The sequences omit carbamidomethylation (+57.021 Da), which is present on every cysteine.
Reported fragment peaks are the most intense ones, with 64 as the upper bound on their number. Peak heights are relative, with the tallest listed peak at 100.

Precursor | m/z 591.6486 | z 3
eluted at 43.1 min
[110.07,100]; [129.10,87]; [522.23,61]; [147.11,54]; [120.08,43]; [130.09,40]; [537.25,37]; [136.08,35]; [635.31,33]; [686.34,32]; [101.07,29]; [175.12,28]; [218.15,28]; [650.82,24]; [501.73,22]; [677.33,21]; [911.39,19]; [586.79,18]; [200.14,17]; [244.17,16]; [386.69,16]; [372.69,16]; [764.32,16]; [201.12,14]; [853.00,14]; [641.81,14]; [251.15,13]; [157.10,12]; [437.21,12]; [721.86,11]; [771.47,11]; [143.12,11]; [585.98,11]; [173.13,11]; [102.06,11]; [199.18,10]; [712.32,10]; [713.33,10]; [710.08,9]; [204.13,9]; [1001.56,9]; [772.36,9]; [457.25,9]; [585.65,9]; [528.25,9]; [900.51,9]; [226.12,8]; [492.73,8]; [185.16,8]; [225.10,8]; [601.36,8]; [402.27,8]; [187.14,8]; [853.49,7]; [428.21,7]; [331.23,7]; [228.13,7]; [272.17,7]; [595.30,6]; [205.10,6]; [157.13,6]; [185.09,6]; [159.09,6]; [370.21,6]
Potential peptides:
* YRSDIHTEAVQAALAK (near certain, 99%)
Molecular formula: C77H125N23O25; Theoretical neutral mass: 1771.9217 Da; Precursor mass error: +1.3 ppm; Intensity explained: 72%; Bond coverage: 12 of 15; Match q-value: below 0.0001; Protein: Disco-interacting protein 2 homolog B (DIP2B, Q9P265); Residues: 98-113; Precursor neutral mass: 1771.924 Da
Fragment annotation: 147.11 y1, 218.15 y2, 331.23 y3, 402.27 y4, 601.36 y6, 771.47 y8, 900.51 y9, 1001.56 y10, 522.23 b4, 635.31 b5, 386.69 b6²⁺, 437.21 b7²⁺, 501.73 b8²⁺, 537.25 b9²⁺, 586.79 b10²⁺, 650.82 b11²⁺, 686.34 b12²⁺, 721.86 b13²⁺, 129.10 y1-H2O, 130.09 y1-NH3, 200.14 y2-H2O, 201.12 y2-NH3, 428.21 b7-H2O²⁺, 492.73 b8-H2O²⁺, 528.25 b9-H2O²⁺, 641.81 b11-H2O²⁺, 677.33 b12-H2O²⁺, 713.33 b13-NH3²⁺, 585.65 p-H2O³⁺, 228.13 internal VQ, 251.15 internal IH, 370.21 internal AVQA, 101.07 immonium Q, 102.06 immonium E, 110.07 immonium H, 136.08 immonium Y, 585.98 p-H2O³⁺+i

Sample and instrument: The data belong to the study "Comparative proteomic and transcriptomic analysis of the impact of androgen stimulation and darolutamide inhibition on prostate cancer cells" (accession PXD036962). The sample is from Homo sapiens. Conditions of this sample: strain: VCaP; material: prostate cancer cell line. The digest was prepared with trypsin. Fragment spectra were generated by HCD and measured on Q Exactive Plus.